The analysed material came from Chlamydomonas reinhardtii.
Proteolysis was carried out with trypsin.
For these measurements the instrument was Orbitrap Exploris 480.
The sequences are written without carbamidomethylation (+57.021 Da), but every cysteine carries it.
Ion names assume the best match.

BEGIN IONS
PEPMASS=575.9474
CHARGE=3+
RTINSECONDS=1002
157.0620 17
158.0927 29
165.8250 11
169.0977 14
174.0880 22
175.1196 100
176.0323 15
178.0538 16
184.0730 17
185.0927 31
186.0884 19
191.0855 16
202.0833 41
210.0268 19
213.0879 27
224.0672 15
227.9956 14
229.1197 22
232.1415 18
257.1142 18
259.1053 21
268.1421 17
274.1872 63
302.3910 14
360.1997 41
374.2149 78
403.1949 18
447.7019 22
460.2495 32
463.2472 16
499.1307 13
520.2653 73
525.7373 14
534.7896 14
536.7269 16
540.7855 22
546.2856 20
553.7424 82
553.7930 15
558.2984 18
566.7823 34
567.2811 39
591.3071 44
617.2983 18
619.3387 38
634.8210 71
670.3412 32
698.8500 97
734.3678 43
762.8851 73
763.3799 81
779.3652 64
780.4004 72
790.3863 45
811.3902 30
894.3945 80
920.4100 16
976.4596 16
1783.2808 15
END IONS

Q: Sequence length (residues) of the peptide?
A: The peptide has 19 residues.

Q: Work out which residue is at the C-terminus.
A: Arginine, symbol R.

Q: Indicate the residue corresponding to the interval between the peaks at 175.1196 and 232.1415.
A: The gap is 57.0219, which matches glycine (G), residue mass 57.0215.

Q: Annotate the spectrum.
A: 175.1196 y1 | 232.1415 y2 | 374.2149 y4 | 780.4004 y8 | 540.7855 y11^2+ | 591.3071 y12^2+ | 634.8210 y13^2+ | 670.3412 y14^2+ | 698.8500 y15^2+ | 734.3678 y16^2+ | 762.8851 y17^2+ | 202.0833 b2 | 259.1053 b3 | 158.0927 y1-17 | 763.3799 y8-17 | 460.2495 y9-17^2+ | 184.0730 b2-18 | 174.0880 a2 | 185.0927 PD-28 internal | 186.0884 GAG internal | 213.0879 PD internal

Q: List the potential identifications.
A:
* NSGAGASTSGRPPPDAAGR: 99%

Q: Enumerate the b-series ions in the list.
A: b2 and b3.

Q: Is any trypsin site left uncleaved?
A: No missed sites.

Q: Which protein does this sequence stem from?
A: Chlorophyll a-b binding protein, chloroplastic (CHLRE_10g454734v5, A0A2K3DBG0), residues 622 to 640.

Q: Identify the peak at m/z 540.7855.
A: Ion y11^2+ is the peak at m/z 540.7855: the last 11 residues (SGRPPPDAAGR), charge 2+.